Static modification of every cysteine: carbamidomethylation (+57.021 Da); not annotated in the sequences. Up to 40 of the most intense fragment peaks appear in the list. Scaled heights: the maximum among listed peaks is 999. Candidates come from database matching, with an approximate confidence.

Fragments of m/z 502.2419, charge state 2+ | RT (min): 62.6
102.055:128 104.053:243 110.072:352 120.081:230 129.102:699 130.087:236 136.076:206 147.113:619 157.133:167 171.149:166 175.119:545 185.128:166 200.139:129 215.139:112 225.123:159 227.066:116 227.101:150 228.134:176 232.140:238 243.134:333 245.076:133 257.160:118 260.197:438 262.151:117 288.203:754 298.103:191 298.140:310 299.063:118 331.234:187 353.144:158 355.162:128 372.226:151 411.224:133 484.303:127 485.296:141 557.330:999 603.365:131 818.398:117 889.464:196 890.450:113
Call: EDAMPEALK
Assignment confidence: confident, 99%
Other possibilities: none found
Modifications: none
Molecular formula: C42H70N10O16S
Monoisotopic mass: 1002.4692 Da
Matched intensity: 45%
Cleavages seen: 5 of 8
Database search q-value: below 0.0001
Taxon: Homo sapiens
Observed mass: 1002.469 Da
Residues whose order the peaks leave open: E1-D2, A3-M4, P5-E6
Peak annotations:
102.055  a1
104.053  immonium M
129.102  y1-H2O
130.087  y1-NH3
147.113  y1
227.066  b2-H2O
245.076  b2
260.197  y2
298.103  b3-H2O
298.140  PEA internal
331.234  y3
411.224  PEAL internal
557.330  y5

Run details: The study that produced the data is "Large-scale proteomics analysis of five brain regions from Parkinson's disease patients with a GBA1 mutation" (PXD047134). This sample is of Homo sapiens origin. Recorded for this sample: material: brain tissue; clinical group: idiopathic Parkinson's disease. Proteins were proteolysed with trypsin. Instrument: Q Exactive HF, HCD.